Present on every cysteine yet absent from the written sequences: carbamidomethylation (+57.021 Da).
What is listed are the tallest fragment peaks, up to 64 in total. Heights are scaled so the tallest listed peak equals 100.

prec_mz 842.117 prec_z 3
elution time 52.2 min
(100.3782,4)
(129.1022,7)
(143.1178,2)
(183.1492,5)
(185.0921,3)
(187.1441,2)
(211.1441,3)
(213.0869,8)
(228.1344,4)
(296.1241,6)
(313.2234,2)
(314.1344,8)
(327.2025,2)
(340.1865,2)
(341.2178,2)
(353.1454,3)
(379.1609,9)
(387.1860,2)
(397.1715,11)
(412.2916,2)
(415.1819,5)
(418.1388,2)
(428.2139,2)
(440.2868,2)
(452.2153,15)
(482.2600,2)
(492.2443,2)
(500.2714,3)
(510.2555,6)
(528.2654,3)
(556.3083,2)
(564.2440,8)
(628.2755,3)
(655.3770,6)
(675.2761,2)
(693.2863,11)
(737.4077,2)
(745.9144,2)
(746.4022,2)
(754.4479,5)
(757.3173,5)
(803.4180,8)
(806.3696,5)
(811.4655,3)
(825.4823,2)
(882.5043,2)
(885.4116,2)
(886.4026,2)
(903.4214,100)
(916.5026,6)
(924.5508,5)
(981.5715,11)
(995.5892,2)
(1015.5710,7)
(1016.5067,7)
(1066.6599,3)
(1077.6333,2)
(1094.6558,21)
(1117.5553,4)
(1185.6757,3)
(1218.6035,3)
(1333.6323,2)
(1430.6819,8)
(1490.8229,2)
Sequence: VKAENIVGLGLPDTTIPIECQEK
Match probability: 0.99
PTMs: only the fixed ones
Elemental formula: C110H186N28O37S
Matched intensity: 77%
Bonds covered: 14 of 22
Source protein: Titin (TTN, Q8WZ42)
Observed mass: 2523.329 Da
Order not fixed by the main ion series: V1-I6, C20-K23
Ion assignments: [(129.1022, "y1-H2O+"), (185.0921, "PD-CO internal"), (211.1441, "b2-NH3+"), (213.0869, "PD internal"), (228.1344, "NI internal"), (296.1241, "PDT-H2O internal"), (314.1344, "PDT internal"), (327.2025, "NIV internal"), (340.1865, "PIE internal"), (341.2178, "GLGL internal"), (387.1860, "y3-NH3+"), (415.1819, "PDTT internal"), (418.1388, "ECQ internal"), (428.2139, "AENI internal"), (452.2153, "y7++"), (528.2654, "PDTTI internal"), (564.2440, "y4+"), (628.2755, "PIECQ internal"), (655.3770, "b6+"), (675.2761, "y5-H2O+"), (693.2863, "y5+"), (745.9144, "b15-H2O++"), (746.4022, "b15-NH3++"), (754.4479, "b7+"), (757.3173, "PIECQE internal"), (806.3696, "y6+"), (811.4655, "b8+"), (885.4116, "y7-H2O+"), (886.4026, "y7-NH3+"), (903.4214, "y7+"), (924.5508, "b9+"), (981.5715, "b10+"), (1016.5067, "y8+"), (1066.6599, "a11+"), (1077.6333, "b11-NH3+"), (1094.6558, "b11+"), (1117.5553, "y9+"), (1218.6035, "y10+"), (1333.6323, "y11+"), (1430.6819, "y12+"), (1490.8229, "b15-H2O+")]

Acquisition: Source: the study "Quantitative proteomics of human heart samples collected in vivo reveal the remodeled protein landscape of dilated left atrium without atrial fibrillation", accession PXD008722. The sample comes from Homo sapiens. Conditions of this sample: material: right atrium biopsy; clinical group: mitral valve regurgitation; fraction: 8. The digest was prepared with trypsin. Spectra were recorded on Q Exactive using HCD fragmentation.